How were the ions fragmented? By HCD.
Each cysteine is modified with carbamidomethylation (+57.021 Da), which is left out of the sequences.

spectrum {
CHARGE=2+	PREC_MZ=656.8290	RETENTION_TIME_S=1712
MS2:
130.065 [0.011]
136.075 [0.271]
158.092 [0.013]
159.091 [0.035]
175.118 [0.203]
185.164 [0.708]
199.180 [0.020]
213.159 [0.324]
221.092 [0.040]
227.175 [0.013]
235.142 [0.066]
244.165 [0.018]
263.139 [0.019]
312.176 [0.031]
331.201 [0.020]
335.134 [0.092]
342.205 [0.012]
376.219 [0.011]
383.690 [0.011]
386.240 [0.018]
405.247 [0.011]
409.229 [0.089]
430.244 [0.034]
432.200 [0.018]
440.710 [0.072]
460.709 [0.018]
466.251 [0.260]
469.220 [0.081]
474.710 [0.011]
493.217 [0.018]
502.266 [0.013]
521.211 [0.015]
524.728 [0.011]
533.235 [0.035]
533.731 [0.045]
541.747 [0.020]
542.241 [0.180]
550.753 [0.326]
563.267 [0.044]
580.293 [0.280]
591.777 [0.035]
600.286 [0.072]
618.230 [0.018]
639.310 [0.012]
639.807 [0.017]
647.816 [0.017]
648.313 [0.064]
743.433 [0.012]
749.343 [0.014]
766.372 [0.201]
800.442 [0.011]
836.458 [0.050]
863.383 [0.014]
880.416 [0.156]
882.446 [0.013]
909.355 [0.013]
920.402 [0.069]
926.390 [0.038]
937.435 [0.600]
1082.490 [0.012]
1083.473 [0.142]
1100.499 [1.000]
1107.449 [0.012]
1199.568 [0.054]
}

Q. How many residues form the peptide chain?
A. The peptide is 11 residues long.

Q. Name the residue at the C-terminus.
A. Arginine (R).

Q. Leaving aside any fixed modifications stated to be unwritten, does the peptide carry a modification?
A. Nope.

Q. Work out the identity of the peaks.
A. 175.118 = y1 +R; 312.176 = y2 +H; 409.229 = y3 +P; 466.251 = y4 +G; 580.293 = y5 +N; 766.372 = y6 +W; 383.690 = y6 2+; 880.416 = y7 +N; 440.710 = y7 2+; 937.435 = y8 +G; 469.220 = y8 2+; 1100.499 = y9 +Y; 550.753 = y9 2+; 1199.568 = y10 +V; 600.286 = y10 2+; 213.159 = b2 +IV; 376.219 = b3 +Y; 158.092 = y1-NH3; 563.267 = y5-NH3; 749.343 = y6-NH3; 863.383 = y7-NH3; 432.200 = y7-NH3 2+; 920.402 = y8-NH3; 460.709 = y8-NH3 2+; 1083.473 = y9-NH3; 542.241 = y9-NH3 2+; 591.777 = y10-NH3 2+; 185.164 = a2; 648.313 = precursor-NH3 2+; 221.092 = int(YG); 235.142 = int(VY-CO); 263.139 = int(VY); 335.134 = int(YGN); 521.211 = int(YGNW); 136.075 = imm Y; 159.091 = imm W

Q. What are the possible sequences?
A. IVYGNWNGPHR
ID confidence: high

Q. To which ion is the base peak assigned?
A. Peak m/z 1100.499 -> y9: the last 9 residues (YGNWNGPHR), charge 1+.